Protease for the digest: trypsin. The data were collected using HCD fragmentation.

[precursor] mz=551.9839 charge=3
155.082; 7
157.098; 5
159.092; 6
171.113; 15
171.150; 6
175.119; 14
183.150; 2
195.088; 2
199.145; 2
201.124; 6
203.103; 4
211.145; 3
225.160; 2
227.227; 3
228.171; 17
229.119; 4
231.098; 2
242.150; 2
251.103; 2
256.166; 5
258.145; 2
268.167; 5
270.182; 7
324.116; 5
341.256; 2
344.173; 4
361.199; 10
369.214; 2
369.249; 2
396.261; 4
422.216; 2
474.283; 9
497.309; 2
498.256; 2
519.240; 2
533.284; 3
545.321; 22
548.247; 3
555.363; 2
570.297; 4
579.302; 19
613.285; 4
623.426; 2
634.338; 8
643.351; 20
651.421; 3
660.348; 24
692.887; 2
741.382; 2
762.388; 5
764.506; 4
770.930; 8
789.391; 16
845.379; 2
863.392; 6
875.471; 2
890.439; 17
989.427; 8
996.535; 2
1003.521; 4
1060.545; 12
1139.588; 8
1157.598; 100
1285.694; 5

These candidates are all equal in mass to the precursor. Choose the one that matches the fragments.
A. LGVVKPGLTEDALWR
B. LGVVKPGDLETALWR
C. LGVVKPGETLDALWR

A fits best. Matched b and y ions: 20 for A, 16 for B and 17 for C.

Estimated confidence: 0.99
Explained peaks:
- y1+, 175.119
- y2+, 361.199
- y3+, 474.283
- y4+, 545.321
- y5+, 660.348
- y6+, 789.391
- y7+, 890.439
- y8+, 1003.521
- y9+, 1060.545
- y10+, 1157.598
- y10++, 579.302
- y11+, 1285.694
- y11++, 643.351
- y12++, 692.887
- y14++, 770.930
- b2+, 171.113
- b3+, 270.182
- b4+, 369.249
- b7+, 651.421
- b8+, 764.506
- y2-NH3+, 344.173
- y10-H2O+, 1139.588
- y10-H2O++, 570.297
- a4+, 341.256
- a7+, 623.426
- int(PG), 155.082
- int(GV), 157.098
- int(VV-CO), 171.150
- int(VV), 199.145
- int(TE-CO), 203.103
- int(VK), 228.171
- int(TE), 231.098
- int(GVV), 256.166
- int(PGL), 268.167
- int(PGLT), 369.214
- int(KPGL), 396.261
- int(PGLTE), 498.256
- int(PGLTED), 613.285
- imm. W, 159.092